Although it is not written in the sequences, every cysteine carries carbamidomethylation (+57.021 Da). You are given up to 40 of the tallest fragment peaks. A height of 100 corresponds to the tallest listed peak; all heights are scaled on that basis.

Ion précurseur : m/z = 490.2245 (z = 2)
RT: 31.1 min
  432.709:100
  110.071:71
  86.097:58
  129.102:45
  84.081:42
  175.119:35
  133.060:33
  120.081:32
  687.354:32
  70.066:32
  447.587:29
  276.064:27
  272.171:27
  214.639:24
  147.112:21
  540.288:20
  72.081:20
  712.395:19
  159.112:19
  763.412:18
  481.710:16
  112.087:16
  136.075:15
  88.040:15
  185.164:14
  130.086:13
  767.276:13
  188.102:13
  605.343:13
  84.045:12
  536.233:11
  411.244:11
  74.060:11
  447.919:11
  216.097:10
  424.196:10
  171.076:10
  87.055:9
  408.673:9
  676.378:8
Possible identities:
  DCFERPR [0.95]
Intensity explained: 41%; Cleavages seen: 4 of 6; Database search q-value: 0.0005; Source protein: Pre-mRNA-splicing factor SLU7 (Slu7, Q8BHJ9); Protein positions: 132-138; Protein's organism: Mus musculus; Observed mass: 978.434 Da
Labelled peaks: 432.71 y6++, 175.12 y1+, 120.08 F immonium, 687.35 y5-NH3+, 70.07 P immonium, 276.06 b2+, 272.17 y2+, 540.29 y4-NH3+, 481.71 p-NH3++, 112.09 R-NH3 immonium, 88.04 a1+, 84.05 E-H2O immonium, 411.24 y3-NH3+, 424.20 y6-NH3++

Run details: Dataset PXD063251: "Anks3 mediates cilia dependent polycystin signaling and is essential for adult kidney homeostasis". Sample origin: Mus musculus. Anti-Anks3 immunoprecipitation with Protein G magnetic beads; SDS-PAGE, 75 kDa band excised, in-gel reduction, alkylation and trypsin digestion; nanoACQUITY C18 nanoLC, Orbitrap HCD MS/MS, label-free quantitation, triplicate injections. Sample details: strain: Pkd1 flox/flox; Pax8rtTA; TetOCre; material: primary kidney cell culture; extract: anti-Anks3 immunoprecipitate, 75 kDa gel band. Digest: trypsin. The mass spectrometer used for acquisition was Q Exactive Plus.